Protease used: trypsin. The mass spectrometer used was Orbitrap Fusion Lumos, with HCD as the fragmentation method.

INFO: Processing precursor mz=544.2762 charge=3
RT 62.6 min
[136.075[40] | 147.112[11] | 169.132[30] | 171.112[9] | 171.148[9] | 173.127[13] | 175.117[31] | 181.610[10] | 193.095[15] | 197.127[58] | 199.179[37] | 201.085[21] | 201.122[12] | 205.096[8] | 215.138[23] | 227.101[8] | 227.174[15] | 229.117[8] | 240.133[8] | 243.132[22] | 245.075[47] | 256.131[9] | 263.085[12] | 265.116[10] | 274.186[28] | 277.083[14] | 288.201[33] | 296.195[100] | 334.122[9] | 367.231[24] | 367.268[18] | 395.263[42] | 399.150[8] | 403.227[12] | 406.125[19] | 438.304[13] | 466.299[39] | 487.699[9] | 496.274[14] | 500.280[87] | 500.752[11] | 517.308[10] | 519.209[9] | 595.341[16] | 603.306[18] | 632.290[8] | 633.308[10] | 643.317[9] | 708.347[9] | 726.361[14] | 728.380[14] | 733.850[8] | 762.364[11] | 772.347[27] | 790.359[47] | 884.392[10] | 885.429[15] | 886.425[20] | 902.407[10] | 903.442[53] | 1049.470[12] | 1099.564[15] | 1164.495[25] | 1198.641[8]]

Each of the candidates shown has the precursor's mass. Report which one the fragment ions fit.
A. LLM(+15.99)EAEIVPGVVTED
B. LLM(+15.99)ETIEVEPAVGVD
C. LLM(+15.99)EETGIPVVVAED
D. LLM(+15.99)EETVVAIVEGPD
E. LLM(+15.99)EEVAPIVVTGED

Which one? C, LLM(+15.99)EETGIPVVVAED. In terms of matched b and y ions, the counts are 2 for A, 1 for B, 8 for C, 2 for D and 3 for E.

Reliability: 99%
Fragment ions: 199.179 = a2 | 227.174 = b2 | 245.075 = y2-H2O | 263.085 = y2 | 296.195 = int PVV | 334.122 = y3 | 367.231 = int GIPV | 395.263 = int PVVV | 406.125 = int M(+15.99)EE | 466.299 = int PVVVA | 519.209 = int LM(+15.99)EE | 595.341 = int PVVVAE | 632.290 = b5 | 726.361 = b7-CH4SO | 728.380 = y7 | 762.364 = a7 | 772.347 = b7-H2O | 790.359 = b7 | 885.429 = b8-H2O | 903.442 = b8 | 1099.564 = b10